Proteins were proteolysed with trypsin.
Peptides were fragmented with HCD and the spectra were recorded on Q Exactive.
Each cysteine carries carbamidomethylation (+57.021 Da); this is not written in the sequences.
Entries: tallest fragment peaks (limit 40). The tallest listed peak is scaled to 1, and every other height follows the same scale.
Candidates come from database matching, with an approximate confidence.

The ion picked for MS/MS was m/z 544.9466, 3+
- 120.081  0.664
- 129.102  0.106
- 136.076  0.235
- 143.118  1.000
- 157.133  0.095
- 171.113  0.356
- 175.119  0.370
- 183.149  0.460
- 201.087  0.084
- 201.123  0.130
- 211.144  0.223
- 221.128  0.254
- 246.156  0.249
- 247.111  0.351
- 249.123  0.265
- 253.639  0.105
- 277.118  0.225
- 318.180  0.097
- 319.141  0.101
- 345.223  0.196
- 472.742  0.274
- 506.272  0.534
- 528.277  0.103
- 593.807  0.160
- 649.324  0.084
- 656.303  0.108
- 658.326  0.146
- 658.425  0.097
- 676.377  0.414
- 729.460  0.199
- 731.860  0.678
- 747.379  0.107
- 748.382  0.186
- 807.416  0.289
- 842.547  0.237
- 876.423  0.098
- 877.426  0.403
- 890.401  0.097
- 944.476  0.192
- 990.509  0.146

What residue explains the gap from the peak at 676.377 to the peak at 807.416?
A residue mass of 131.040, that of methionine (M), matches the observed gap of 131.039.

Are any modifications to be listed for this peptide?
No, nothing to report.

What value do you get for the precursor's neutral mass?
Subtract 1.00728 from the m/z and multiply the result by 3: 1631.818 Da.

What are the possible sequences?
AVFELEHMGLPFSR
Match confidence: near certain

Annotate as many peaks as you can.
immonium F: 120.081
a2: 143.118
b2: 171.113
y1: 175.119
internal-LP-28: 183.149
internal-LP: 211.144
internal-FE-28: 249.123
y4^2: 253.639
internal-FE: 277.118
b3: 318.180
y8^2: 472.742
y4: 506.272
y10^2: 593.807
y11-18^2: 649.324
y11^2: 658.326
y6: 676.377
y12^2: 731.860
y7: 807.416
y8: 944.476

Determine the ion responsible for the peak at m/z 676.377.
Identity of m/z 676.377: y6 - the last 6 residues (GLPFSR), charge 1+.

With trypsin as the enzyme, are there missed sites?
None present.

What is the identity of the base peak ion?
Assignment for m/z 143.118: a2, i.e. the first 2 residues (AV), charge 1+, minus CO.